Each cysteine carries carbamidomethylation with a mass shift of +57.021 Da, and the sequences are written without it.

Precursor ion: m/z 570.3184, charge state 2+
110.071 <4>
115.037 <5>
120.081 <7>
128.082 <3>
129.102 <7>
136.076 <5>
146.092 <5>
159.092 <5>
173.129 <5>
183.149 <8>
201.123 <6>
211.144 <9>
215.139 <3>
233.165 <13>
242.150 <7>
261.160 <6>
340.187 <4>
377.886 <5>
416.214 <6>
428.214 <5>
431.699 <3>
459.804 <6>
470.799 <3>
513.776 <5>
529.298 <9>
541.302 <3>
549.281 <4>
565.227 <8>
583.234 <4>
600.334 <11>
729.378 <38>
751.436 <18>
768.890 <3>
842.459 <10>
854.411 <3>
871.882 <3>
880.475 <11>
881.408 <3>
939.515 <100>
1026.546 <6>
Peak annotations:
y2: 242.150
y4: 416.214
y5: 529.298
y6: 600.334
y7: 729.378
y8: 842.459
y9: 939.515
y10: 1026.546
y10^2: 513.776
b2: 201.123
b9-H2O: 880.475
a2: 173.129
internal-PL-CO: 183.149
internal-PL: 211.144
internal-PLE: 340.187
What it could be: {"LSPLEALSSGR[Label:13C(6)15N(4)]": "near certain, 99%"}
Mods: a heavy SILAC label on R11 | Formula: C42[13C]6H84N10[15N]4O17 | Calculated mass: 1138.6222 Da | Intensity explained: 64% | Bond coverage: 8 of 10 | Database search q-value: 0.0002 | Taxon: Homo sapiens

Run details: This one is from Homo sapiens. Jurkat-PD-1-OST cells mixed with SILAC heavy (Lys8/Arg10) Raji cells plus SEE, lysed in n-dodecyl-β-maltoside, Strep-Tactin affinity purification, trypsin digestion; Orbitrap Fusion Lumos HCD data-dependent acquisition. Sample conditions: strain: Jurkat T cells with heavy-labelled Raji B cells; material: PD-1-OST affinity-purified complexes from cell lysate; extract: Strep-Tactin affinity purification. Proteolytic enzyme: trypsin. Spectra were acquired on Orbitrap Fusion Lumos. Processing: isotope clusters collapsed and converted to charge 1; other peaks left as measured.